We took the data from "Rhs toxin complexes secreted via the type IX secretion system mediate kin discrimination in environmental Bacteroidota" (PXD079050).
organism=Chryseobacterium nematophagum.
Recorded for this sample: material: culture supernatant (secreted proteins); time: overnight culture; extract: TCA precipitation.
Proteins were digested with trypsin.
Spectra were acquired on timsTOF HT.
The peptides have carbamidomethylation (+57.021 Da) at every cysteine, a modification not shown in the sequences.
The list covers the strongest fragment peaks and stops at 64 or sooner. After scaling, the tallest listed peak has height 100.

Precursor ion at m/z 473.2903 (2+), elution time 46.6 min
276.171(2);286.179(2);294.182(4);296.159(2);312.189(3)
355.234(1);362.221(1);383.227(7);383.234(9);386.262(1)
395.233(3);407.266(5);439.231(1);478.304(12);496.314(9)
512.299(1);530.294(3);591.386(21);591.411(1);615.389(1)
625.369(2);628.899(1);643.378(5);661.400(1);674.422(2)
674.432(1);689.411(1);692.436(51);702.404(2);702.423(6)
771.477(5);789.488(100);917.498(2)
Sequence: GVPTLAIFK, probability 99%
Chemical formula: C46H76N10O11 | Share of listed intensity explained: 84% | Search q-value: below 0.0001 | Observed mass: 944.566 Da | Residues whose order the peaks leave open: G1-V2, F8-K9
Peak identities:
276.171  y2-H2O
286.179  int TLA
294.182  y2
383.227  int PTLA
407.266  y3
478.304  y4
496.314  int PTLAI
591.386  y5
643.378  int PTLAIF
674.422  y6-H2O
692.436  y6
771.477  y7-H2O
789.488  y7